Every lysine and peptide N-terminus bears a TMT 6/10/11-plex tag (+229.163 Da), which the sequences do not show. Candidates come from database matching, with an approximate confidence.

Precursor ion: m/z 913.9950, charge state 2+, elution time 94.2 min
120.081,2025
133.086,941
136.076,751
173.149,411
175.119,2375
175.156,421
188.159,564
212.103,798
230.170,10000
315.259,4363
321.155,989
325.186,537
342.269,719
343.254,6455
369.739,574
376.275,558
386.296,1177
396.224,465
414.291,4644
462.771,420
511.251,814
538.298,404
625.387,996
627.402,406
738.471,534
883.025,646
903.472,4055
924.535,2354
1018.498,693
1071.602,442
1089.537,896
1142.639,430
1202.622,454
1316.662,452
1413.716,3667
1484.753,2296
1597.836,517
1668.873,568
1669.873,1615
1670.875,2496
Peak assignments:
175.12,y1 +R
538.30,y4 +SLY
903.47,y7 +FAF
1018.50,y8 +D
1089.54,y9 +A
1202.62,y10 +L
1316.66,y11 +N
1413.72,y12 +P
1484.75,y13 +A
343.25,b1 +I
414.29,b2 +A
625.39,b4 +PN
738.47,b5 +L
924.54,b7 +AD
1071.60,b8 +F
1142.64,b9 +A
321.16,y2-NH3
315.26,a1
386.30,a2
212.10,int(PN)
325.19,int(PNL)
396.22,int(APNL)
511.25,int(PNLAD)
120.08,immonium F
136.08,immonium Y
230.17,tag ion
Shortlist:
#1 IAPNLADFAFSLYR: 0.99
Elemental formula: C84[13C]4H132N19[15N]O22
Intensity explained: 83%
Cleavages seen: 11 of 13

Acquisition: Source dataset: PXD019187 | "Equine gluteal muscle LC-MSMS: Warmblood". organism=Equus caballus. Sample details: strain: Warmblood; material: gluteus medius muscle; mixed groups: myofibrillar myopathy and control horses in one TMT10 set; extract: RIPA buffer protein extract, tryptic peptides. enzyme=trypsin. Instrument of acquisition: Q Exactive HF.